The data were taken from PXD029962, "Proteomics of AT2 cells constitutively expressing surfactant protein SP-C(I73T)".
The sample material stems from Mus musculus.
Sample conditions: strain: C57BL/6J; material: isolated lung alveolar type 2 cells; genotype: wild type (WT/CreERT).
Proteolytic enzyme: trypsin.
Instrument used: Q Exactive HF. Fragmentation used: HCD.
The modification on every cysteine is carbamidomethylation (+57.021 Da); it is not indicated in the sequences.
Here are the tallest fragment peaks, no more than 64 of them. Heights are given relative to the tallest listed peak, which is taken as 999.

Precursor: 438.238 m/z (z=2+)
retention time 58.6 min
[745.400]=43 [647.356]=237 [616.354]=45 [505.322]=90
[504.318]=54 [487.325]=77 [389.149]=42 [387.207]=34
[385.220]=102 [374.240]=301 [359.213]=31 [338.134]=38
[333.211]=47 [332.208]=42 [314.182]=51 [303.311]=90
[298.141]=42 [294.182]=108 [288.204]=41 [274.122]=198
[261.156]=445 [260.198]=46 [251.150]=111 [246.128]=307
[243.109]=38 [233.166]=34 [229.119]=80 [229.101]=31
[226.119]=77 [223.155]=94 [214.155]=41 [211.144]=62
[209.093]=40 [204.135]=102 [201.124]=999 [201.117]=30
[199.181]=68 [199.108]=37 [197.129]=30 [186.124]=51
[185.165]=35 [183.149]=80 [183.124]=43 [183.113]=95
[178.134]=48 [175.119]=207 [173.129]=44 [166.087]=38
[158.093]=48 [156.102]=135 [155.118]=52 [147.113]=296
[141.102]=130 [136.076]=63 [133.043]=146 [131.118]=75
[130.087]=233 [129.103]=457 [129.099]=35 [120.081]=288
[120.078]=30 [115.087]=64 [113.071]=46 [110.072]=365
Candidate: DICLIGGK
Confidence: almost certain, 99%
Formula: C37H66N10O12S | Monoisotopic mass: 874.4582 Da | Share of listed intensity explained: 47% | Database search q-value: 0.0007 | Protein match: von Willebrand factor A domain-containing protein 8 (Vwa8, Q8CC88) | Precursor neutral mass: 874.461 Da
What each peak is:
  147.11 y1
  204.14 y2
  261.16 y3
  374.24 y4
  487.33 y5
  647.36 y6
  229.12 b2
  389.15 b3
  129.10 y1-H2O
  130.09 y1-NH3
  186.12 y2-H2O
  201.12 a2
  387.21 int(ICL)
  133.04 Imm-C(cam)